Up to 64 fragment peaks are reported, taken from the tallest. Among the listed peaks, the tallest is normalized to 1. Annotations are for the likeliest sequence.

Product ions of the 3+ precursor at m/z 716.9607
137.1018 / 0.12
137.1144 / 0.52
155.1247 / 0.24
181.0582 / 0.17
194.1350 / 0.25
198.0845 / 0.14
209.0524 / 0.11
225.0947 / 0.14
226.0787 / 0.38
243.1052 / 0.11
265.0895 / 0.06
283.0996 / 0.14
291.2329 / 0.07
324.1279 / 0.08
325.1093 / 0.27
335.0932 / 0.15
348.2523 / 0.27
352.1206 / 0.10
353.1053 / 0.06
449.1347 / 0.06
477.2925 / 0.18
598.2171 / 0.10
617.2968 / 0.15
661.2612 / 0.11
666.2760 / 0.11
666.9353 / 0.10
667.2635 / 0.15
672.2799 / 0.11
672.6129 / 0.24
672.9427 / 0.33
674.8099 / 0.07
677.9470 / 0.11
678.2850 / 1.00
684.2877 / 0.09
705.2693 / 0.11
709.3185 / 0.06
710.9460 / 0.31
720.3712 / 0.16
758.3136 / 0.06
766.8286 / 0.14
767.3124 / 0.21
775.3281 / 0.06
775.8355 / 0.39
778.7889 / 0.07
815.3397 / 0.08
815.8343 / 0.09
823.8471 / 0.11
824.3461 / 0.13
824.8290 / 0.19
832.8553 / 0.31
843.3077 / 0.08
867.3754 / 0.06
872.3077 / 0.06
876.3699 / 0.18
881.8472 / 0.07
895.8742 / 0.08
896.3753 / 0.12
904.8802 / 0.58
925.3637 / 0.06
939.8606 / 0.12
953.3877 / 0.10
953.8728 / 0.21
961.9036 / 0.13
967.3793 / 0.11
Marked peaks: 155.1247 y1 +K(+8.01) | 291.2329 y2 +K(+8.01) | 348.2523 y3 +G | 477.2925 y4 +E | 720.3712 y6 +NE | 767.3124 y12++ | 824.8290 y13++ +D | 881.8472 y14++ +N | 925.3637 y15++ +S | 953.8728 y16++ +G | 243.1052 b2 +QN | 137.1144 y1-H2O | 617.2968 y10-H3PO4++ | 674.8099 y11-H3PO4++ | 758.3136 y12-H2O++ | 775.8355 y13-H3PO4++ | 832.8553 y14-H3PO4++ | 876.3699 y15-H3PO4++ | 904.8802 y16-H3PO4++ | 961.9036 y17-H3PO4++ | 225.0947 b2-H2O | 226.0787 b2-NH3 | 283.0996 b3-NH3 | 598.2171 b6-H2O | 684.2877 precursor-H3PO4+++ | 710.9460 precursor-H2O+++ | 194.1350 int GK(+8.01)
Potential peptides:
- QNGSNDSDR(+10.01)YS(+79.97)DNEEGK(+8.01)K(+8.01), 0.95
PTMs: a heavy SILAC label on R9, phosphorylation on S11, a heavy SILAC label on K17 and a heavy SILAC label on K18 | Elemental formula: C61[13C]18H124N19[15N]8O40P | Mass error: -0.0 ppm | Source protein: Lamina-associated polypeptide 2, isoform alpha (TMPO, P42166) | Position in protein: 174-191 | Species: Homo sapiens | Neutral mass: 2147.860 Da | Stretches of unproven order: Q1-N2, S7-D12, N13-E14

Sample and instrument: The sample derives from Homo sapiens. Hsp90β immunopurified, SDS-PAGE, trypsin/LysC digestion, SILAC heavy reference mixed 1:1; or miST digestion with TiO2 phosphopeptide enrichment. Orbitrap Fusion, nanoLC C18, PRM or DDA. The mass spectrometer was Orbitrap Fusion.